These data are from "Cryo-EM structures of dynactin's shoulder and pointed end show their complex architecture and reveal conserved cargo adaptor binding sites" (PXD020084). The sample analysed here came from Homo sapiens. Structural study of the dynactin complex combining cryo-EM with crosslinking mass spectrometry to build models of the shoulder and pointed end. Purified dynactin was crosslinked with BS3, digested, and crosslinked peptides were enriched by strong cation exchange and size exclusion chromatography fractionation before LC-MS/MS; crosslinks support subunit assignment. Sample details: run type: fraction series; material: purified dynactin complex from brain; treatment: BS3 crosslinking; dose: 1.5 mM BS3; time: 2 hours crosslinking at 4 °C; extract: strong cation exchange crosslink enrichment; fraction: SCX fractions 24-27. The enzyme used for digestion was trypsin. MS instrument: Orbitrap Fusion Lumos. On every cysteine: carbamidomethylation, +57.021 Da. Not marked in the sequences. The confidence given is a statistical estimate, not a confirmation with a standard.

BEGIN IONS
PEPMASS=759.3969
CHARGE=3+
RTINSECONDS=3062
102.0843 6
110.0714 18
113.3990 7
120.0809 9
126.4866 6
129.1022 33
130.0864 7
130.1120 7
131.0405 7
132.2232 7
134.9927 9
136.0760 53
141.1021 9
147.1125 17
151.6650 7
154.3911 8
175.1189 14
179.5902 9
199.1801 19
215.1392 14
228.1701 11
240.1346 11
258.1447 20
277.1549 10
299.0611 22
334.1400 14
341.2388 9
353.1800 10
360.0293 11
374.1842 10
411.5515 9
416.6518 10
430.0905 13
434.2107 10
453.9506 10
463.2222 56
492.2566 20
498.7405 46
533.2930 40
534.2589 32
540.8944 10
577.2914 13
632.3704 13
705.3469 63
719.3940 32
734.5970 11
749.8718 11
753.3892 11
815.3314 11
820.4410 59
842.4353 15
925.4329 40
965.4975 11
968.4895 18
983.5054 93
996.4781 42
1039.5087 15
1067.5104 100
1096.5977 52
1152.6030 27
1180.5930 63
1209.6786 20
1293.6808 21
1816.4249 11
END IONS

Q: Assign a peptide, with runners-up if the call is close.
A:
- RFCLQYGAALIYTSVKEEK [confident]

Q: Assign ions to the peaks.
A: 147.11 (y1), 533.29 (y4), 719.39 (y6), 820.44 (y7), 983.51 (y8), 492.26 (y8^2), 1096.60 (y9), 1209.68 (y10), 577.29 (b4), 705.35 (b5), 353.18 (b5^2), 925.43 (b7), 463.22 (b7^2), 996.48 (b8), 498.74 (b8^2), 1067.51 (b9), 534.26 (b9^2), 1180.59 (b10), 1293.68 (b11), 129.10 (y1-18), 130.09 (y1-17), 258.14 (y2-18), 965.50 (y8-18), 1039.51 (a9), 1152.60 (a10), 753.39 (prec-18^3), 228.17 (int. VK), 277.15 (int. IY), 120.08 (F immonium), 136.08 (Y immonium)

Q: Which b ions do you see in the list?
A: b4, b5, b7, b8, b9, b10 and b11.

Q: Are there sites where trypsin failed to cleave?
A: 2 missed: after R1 and K16.

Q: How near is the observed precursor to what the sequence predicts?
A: That is an error of +0.8 ppm, since the calculated m/z is 759.3963.

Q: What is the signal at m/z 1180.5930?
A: m/z 1180.5930 is labelled b10, which refers to the first 10 residues (RFCLQYGAAL), charge 1+.